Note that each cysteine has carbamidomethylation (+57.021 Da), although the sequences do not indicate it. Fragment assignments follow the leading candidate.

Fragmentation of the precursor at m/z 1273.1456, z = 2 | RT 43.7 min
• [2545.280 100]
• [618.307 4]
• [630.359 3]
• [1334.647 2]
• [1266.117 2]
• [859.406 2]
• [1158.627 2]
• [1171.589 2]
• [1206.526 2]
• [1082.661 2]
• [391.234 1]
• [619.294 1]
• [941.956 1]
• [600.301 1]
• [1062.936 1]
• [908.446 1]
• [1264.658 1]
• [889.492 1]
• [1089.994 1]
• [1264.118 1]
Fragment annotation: 391.23 is y3+ +PFK, 630.36 is y6+ +PAA, 618.31 is b6+, 600.30 is b6-H2O+, 1264.12 is precursor-H2O++, 2545.28 is precursor+
Hits:
1. SSSDKIPSLFGDDDALAPVPAAPFK	low, 60%
Measured neutral mass: 2544.277 Da

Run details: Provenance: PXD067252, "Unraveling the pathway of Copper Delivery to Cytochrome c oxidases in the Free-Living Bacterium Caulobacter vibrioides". Taxonomy: Caulobacter vibrioides NA1000. Protease for the digest: trypsin. MS/MS acquired on timsTOF Pro.